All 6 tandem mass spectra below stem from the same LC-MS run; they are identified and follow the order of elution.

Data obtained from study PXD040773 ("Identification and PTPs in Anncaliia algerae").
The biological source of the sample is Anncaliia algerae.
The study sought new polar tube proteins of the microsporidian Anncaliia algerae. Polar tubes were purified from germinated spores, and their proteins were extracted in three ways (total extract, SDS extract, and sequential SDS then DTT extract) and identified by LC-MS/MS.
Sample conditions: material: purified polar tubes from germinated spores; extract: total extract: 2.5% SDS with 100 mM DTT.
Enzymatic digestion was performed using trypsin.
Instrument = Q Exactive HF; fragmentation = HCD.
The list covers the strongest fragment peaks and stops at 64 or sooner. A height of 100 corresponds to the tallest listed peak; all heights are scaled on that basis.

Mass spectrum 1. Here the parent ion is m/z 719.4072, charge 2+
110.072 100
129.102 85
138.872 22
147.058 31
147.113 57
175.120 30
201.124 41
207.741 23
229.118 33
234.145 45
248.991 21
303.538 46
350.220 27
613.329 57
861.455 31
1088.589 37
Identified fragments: 110.072 -> Imm-H, 129.102 -> y1-H2O, 147.113 -> y1, 201.124 -> internal IS, 234.145 -> y2, 350.220 -> b3, 613.329 -> y11++, 861.455 -> y8, 1088.589 -> y10
Likeliest peptide: VLHNLTQVGEISK
Confidence in the match: 90%
Modifications: none
Formula: C63H108N18O20
Calculated mass: 1436.7987 Da

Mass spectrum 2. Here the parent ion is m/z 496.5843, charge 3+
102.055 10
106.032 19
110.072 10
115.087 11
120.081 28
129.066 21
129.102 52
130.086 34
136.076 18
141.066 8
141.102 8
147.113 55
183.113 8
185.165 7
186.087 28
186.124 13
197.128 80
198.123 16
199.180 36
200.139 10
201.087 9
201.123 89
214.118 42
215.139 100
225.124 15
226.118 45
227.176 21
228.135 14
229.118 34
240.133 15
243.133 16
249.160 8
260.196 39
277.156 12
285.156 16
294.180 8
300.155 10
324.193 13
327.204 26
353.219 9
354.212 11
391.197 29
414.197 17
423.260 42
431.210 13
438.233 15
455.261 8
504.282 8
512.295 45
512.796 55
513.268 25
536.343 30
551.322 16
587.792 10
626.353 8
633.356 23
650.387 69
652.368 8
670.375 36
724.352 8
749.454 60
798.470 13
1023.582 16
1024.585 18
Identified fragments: 102.055 -> a1, 110.072 -> Imm-H, 120.081 -> Imm-F, 129.102 -> y1-H2O, 130.086 -> y1-NH3, 147.113 -> y1, 201.087 -> b2, 277.156 -> y2-NH3, 294.180 -> y2, 431.210 -> y7++, 504.282 -> y4-H2O, 587.792 -> y10++, 724.352 -> y6
Likeliest peptide: EAIAELHDSDLFK
Confidence in the match: 90%
Modifications: none
Formula: C66H102N16O23
Calculated mass: 1486.7304 Da

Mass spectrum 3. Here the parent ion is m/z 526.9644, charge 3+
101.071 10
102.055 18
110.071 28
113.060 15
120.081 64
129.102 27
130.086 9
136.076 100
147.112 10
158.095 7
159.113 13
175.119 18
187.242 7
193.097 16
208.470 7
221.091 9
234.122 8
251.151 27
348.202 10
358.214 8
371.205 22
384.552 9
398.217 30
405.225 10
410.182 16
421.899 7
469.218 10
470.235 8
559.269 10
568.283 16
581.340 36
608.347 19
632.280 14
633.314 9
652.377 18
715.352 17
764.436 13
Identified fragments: 110.071 -> Imm-H, 120.081 -> Imm-F, 129.102 -> y1-H2O, 130.086 -> y1-NH3, 136.076 -> Imm-Y, 147.112 -> y1, 193.097 -> internal GY-CO, 221.091 -> internal GY, 251.151 -> b2, 348.202 -> internal PLH, 358.214 -> internal FPL, 371.205 -> y3, 398.217 -> b3, 581.340 -> y5, 608.347 -> b5, 652.377 -> y6, 764.436 -> b7
Likeliest peptide: IHFPLVGYAPLHSK
Confidence in the match: 99%
Modifications: none
Formula: C77H115N19O17
Calculated mass: 1577.8718 Da

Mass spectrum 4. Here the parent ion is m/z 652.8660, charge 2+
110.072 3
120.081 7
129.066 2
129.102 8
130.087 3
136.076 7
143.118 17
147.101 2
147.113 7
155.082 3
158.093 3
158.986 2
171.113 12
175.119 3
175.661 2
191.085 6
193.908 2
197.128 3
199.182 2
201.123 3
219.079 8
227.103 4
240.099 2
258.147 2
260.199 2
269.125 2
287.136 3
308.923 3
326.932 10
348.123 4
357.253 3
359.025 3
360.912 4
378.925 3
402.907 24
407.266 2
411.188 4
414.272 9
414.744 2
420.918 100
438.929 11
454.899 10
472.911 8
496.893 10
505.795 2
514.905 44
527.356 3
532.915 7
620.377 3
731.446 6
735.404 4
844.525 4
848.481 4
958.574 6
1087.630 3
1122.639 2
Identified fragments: 120.081 -> Imm-F, 129.102 -> y1-H2O, 130.087 -> y1-NH3, 143.118 -> a2, 147.113 -> y1, 171.113 -> b2, 260.199 -> y2, 407.266 -> y3, 620.377 -> y5, 735.404 -> y6, 848.481 -> y7
Likeliest peptide: AVANTLDVNFLK
Confidence in the match: 90%
Modifications: none
Formula: C59H97N15O18
Calculated mass: 1303.7136 Da

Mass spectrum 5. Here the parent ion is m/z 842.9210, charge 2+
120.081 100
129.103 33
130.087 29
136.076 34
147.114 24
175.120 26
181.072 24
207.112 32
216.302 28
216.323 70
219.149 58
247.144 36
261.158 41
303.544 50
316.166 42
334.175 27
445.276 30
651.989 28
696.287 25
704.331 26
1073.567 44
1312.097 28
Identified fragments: 120.081 -> Imm-F, 129.103 -> y1-H2O, 130.087 -> y1-NH3, 147.114 -> y1, 219.149 -> a2, 247.144 -> b2, 261.158 -> y2, 316.166 -> b3-H2O, 334.175 -> b3, 445.276 -> y4, 1073.567 -> y11
Likeliest peptide: VFSFMGANIASDIANK
Confidence in the match: 90%
Modifications: none
Formula: C75H117N19O23S
Calculated mass: 1683.8290 Da

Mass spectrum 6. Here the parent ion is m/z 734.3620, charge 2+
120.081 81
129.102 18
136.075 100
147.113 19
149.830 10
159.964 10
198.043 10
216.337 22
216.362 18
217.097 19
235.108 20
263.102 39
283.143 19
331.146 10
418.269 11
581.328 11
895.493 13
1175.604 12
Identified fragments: 120.081 -> Imm-F, 129.102 -> y1-H2O, 136.075 -> Imm-Y, 147.113 -> y1, 235.108 -> a2, 263.102 -> b2, 418.269 -> y4, 581.328 -> y5, 895.493 -> y8
Likeliest peptide: FDYFNSLYSAIK
Confidence in the match: 90%
Modifications: none
Formula: C71H98N14O20
Calculated mass: 1466.7082 Da